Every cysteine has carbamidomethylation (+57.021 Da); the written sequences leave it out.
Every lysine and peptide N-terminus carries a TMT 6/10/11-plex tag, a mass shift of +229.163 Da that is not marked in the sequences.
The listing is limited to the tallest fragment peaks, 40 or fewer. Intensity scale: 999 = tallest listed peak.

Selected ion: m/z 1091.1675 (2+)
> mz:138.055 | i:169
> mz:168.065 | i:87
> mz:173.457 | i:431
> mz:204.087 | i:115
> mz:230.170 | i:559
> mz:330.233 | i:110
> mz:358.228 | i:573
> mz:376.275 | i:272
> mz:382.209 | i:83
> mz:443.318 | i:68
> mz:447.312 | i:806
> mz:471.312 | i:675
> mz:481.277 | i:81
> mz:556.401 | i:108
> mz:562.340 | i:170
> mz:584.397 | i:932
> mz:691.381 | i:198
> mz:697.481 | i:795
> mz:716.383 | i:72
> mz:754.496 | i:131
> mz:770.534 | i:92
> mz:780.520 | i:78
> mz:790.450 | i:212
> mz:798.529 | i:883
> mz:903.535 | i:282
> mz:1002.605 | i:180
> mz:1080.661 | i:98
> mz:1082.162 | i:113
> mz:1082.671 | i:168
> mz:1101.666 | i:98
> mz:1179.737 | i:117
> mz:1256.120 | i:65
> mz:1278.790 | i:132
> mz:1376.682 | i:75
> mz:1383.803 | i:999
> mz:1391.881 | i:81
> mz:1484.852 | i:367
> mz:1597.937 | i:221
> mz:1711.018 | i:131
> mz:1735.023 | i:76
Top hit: QLLLTPNAVVIVEDAK, 99%
Modified residues: only the fixed ones
Molecular formula: C94[13C]8H175N21[15N]2O28
Calculated monoisotopic mass: 2180.3186 Da
Precursor mass error: +0.8 ppm
Matched intensity: 89%
Bonds covered: 13 of 15
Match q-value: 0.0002
Taxon: Homo sapiens
Order not fixed by the main ion series: P6-A8
Explained peaks:
- cleaved tag, 230.170
- a1, 330.233
- b1, 358.228
- y1, 376.275
- int. PNAV, 382.209
- a2, 443.318
- y2, 447.312
- b2, 471.312
- int. PNAVV, 481.277
- a3, 556.401
- y3, 562.340
- b3, 584.397
- y4, 691.381
- b4, 697.481
- a5, 770.534
- b5-18, 780.520
- y5, 790.450
- b5, 798.529
- y6, 903.535
- y7, 1002.605
- b8, 1080.661
- parent-18^2, 1082.162
- parent-18^2+i, 1082.671
- y8, 1101.666
- b9, 1179.737
- b10, 1278.790
- y11, 1383.803
- b11, 1391.881
- y12, 1484.852
- y13, 1597.937
- y14, 1711.018
- b14, 1735.023

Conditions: The sample material stems from Homo sapiens. Conditions of this sample: material: sperm from semen; clinical group: normal. Enzyme used for proteolysis: trypsin. The instrument in this experiment was Orbitrap Fusion; ions were fragmented by HCD.